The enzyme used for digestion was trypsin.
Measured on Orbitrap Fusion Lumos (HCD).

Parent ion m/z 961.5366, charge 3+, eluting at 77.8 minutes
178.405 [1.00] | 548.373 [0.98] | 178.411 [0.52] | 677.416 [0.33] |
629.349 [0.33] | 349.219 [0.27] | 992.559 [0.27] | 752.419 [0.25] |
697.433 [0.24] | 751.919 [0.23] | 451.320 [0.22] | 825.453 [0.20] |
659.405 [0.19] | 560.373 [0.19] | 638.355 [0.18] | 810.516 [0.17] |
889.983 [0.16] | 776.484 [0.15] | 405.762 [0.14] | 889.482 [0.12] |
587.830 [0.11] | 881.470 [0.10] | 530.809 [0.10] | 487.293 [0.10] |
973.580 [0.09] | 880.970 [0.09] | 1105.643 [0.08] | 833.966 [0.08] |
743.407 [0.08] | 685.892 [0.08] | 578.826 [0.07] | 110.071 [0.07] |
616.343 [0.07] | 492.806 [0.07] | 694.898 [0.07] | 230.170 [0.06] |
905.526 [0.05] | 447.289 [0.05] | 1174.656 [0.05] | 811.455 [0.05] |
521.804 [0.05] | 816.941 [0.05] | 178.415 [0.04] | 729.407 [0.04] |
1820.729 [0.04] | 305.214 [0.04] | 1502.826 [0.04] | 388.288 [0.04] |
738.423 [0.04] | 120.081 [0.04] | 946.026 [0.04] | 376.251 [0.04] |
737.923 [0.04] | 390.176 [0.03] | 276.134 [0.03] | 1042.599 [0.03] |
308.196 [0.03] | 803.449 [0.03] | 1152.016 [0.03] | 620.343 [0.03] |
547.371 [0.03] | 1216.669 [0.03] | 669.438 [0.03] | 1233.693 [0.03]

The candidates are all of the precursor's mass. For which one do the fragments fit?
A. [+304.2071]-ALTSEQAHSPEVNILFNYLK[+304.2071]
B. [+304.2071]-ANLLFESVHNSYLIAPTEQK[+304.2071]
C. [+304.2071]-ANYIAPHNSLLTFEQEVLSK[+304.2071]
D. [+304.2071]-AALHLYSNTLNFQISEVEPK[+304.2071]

Candidate D, [+304.2071]-AALHLYSNTLNFQISEVEPK[+304.2071].

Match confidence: very high
Annotation:
548.373,y2
677.416,y3
629.349,b9-H2O(2+)
349.219,b4(2+)
992.559,y6
752.419,b11(2+)+i
697.433,b4
751.919,b11(2+)
451.320,y1
825.453,b12(2+)
659.405,y3-H2O
560.373,b3
638.355,b9(2+)
810.516,b5
889.983,b13(2+)+i
776.484,y4
405.762,b5(2+)
889.482,b13(2+)
587.830,b8(2+)
881.470,b13-NH3(2+)+i
530.809,b7(2+)
487.293,b6(2+)
973.580,b6
880.970,b13-NH3(2+)
1105.643,y7
743.407,b11-NH3(2+)
685.892,b10-H2O(2+)
578.826,b8-H2O(2+)
110.071,imm H
694.898,b10(2+)
905.526,y5
447.289,b2
1174.656,b8
521.804,b7-H2O(2+)
816.941,b12-NH3(2+)
305.214,intact tag
1502.826,b11
120.081,imm F
946.026,b14(2+)
376.251,b1
390.176,int(NFQ)
276.134,int(FQ)
1042.599,b7-H2O
1216.669,y8-NH3
669.438,a4
1233.693,y8